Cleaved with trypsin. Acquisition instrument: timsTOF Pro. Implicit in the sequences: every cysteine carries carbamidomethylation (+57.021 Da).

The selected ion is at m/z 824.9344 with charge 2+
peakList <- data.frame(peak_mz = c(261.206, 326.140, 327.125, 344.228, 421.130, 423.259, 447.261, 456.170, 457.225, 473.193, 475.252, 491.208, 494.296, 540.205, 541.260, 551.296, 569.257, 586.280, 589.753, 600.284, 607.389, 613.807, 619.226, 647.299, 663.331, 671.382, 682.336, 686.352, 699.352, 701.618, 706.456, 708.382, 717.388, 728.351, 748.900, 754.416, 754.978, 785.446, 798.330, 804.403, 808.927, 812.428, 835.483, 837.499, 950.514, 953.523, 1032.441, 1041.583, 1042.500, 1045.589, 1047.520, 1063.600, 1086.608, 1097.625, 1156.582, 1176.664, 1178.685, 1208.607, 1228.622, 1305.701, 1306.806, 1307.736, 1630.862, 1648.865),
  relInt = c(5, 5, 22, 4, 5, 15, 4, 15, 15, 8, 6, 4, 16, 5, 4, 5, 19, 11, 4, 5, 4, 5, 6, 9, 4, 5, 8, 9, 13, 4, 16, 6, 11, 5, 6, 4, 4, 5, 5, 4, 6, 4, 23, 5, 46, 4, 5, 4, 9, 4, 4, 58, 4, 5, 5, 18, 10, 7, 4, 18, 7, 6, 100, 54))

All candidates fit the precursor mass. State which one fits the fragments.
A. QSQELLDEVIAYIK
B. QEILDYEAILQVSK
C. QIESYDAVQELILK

Select A (QSQELLDEVIAYIK). How many b and y ions match? 12 for A, 0 for B and 0 for C.

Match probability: 99%
Annotated peaks: 326.140 b3-H2O, 327.125 b3-NH3, 423.259 y3, 447.261 int VIAY, 456.170 b4-NH3, 457.225 int LDEV, 473.193 b4, 494.296 y4, 569.257 b5-NH3, 586.280 b5, 607.389 y5, 682.336 b6-NH3, 699.352 b6, 706.456 y6, 708.382 y12-H2O++, 717.388 y12++, 835.483 y7, 950.514 y8, 1042.500 b9, 1045.589 y9-H2O, 1063.600 y9, 1176.664 y10, 1208.607 b11-H2O, 1305.701 y11, 1648.865 precursor